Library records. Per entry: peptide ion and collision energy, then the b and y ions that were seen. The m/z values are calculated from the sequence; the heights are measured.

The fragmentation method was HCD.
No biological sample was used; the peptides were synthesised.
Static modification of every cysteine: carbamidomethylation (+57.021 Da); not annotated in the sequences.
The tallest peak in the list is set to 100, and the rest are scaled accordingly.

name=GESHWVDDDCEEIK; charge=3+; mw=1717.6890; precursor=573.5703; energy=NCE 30
# m/z (Th),Abundance,label
147.113,92,y1
187.071,43,b2
260.197,63,y2
339.660,26,y5(2+)
389.239,27,y3
397.173,7,y6(2+)
406.172,5,b7(2+)
454.687,7,y7(2+)
463.686,6,b8(2+)
518.282,67,y4
521.199,5,b9(2+)
597.242,59,b5
678.313,100,y5
696.310,58,b6
766.820,46,y12(2+)
793.340,87,y6
811.337,40,b7
908.367,82,y7
926.364,19,b8
1023.394,87,y8
1041.391,28,b9
1122.462,18,y9
1201.422,6,b10
1308.541,26,y10
1459.507,7,b12

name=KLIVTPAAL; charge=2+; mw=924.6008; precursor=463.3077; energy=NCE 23
# m/z (Th),Abundance,label
132.102,59,y1
203.139,37,y2
242.186,1,b2
274.176,1,y3
278.197,1,b5(2+)
326.723,11,b6(2+)
355.270,5,b3
362.242,16,b7(2+)
371.229,22,y4
397.760,11,b8(2+)
454.339,20,b4
472.277,21,y5
555.386,23,b5
571.345,1,y6
652.439,1,b6
684.429,1,y7
723.476,88,b7
794.513,100,b8

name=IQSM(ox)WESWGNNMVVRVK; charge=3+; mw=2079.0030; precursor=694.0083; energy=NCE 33
# m/z (Th),Abundance,label
147.113,48,y1
242.150,82,b2
246.181,66,y2
329.182,25,b3
402.282,41,y3
476.217,9,b4
501.351,69,y4
600.419,81,y5
645.343,26,y11(2+)
709.864,26,y12(2+)
731.460,52,y6
802.904,48,y13(2+)
845.503,38,y7
919.937,59,y15(2+)
959.545,25,y8
1016.567,100,y9
1202.646,40,y10
1289.678,51,y11
1418.721,23,y12

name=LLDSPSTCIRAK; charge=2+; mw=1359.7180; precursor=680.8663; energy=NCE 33
# m/z (Th),Abundance,label
147.113,5,y1
218.150,3,y2
227.175,42,b2
342.202,29,b3
374.251,10,y3
374.710,1,y6(2+)
418.226,3,y7(2+)
429.234,12,b4
466.753,56,y8(2+)
487.335,6,y4
510.269,46,y9(2+)
526.287,1,b5
567.782,22,y10(2+)
607.814,1,b11(2+)
624.324,17,y11(2+)
647.366,12,y5
748.413,13,y6
835.445,23,y7
874.398,1,b8
932.498,100,y8
1019.530,41,y9
1134.557,71,y10
1143.583,1,b10
1214.620,1,b11
1247.641,4,y11